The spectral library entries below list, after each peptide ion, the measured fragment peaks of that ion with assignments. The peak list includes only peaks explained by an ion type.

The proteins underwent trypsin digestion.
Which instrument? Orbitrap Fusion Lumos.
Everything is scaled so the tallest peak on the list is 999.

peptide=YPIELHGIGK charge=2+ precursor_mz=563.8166
(102.054, 39) imm E;
(110.071, 137) imm H;
(129.102, 78) y1-H2O;
(130.086, 27) y1-NH3;
(136.076, 272) imm Y;
(147.112, 64) y1;
(183.149, 161) int. PI-CO;
(186.123, 32) y2-H2O;
(204.134, 138) y2;
(211.143, 63) int. PI;
(233.128, 126) a2;
(261.123, 99) b2;
(317.218, 24) y3;
(340.186, 51) int. PIE;
(374.244, 89) y4;
(503.258, 30) b4;
(511.301, 84) y5;
(555.306, 28) precursor-NH3 2+;
(590.328, 25) int. PIELH;
(624.383, 138) y6;
(647.352, 40) int. PIELHG;
(735.413, 50) y7-H2O;
(753.425, 413) y7;
(810.418, 42) b7;
(866.505, 66) y8;
(923.498, 22) b8;
(945.549, 67) y9-H2O;
(963.561, 999) y9;
(1126.620, 455) precursor
Assignment confidence: 0.99

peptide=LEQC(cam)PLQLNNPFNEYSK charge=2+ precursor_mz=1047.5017
(101.071, 225) imm Q;
(129.101, 55) y1-H2O;
(133.042, 63) imm C(cam);
(147.112, 60) y1;
(183.149, 142) int. PL-CO;
(211.144, 94) int. PL;
(215.139, 178) a2;
(216.133, 40) y2-H2O;
(234.144, 175) y2;
(240.097, 83) int. EQ-H2O;
(242.148, 50) int. LQ;
(243.133, 272) b2;
(258.107, 67) int. EQ;
(261.101, 78) int. QC(cam)-CO;
(289.096, 175) int. QC(cam);
(339.202, 339) int. PLQ;
(359.170, 122) int. NPF;
(371.190, 423) b3;
(397.207, 204) y3;
(400.125, 53) int. EQC(cam)-H2O;
(407.155, 41) int. NEY;
(418.137, 53) int. EQC(cam);
(452.286, 84) int. PLQL;
(488.211, 181) int. PFNE;
(499.232, 83) int. QC(cam)PL;
(508.239, 62) y4-H2O;
(526.249, 118) y4;
(531.224, 158) b4;
(566.325, 60) int. PLQLN;
(623.269, 79) y5-NH3;
(640.292, 222) y5;
(651.275, 60) int. PFNEY;
(680.370, 69) int. PLQLNN;
(738.312, 43) int. PFNEYS;
(741.357, 39) b6;
(787.364, 60) y6;
(866.397, 58) y7-H2O;
(867.381, 92) y7-NH3;
(884.413, 999) y7;
(981.428, 51) y8-NH3;
(998.454, 254) y8;
(1112.498, 305) y9;
(1208.554, 46) y10-NH3;
(1225.580, 348) y10;
(1336.610, 145) y11-NH3;
(1353.638, 118) y11;
(1546.754, 107) y13-NH3;
(1563.773, 312) y13
Assignment confidence: 0.99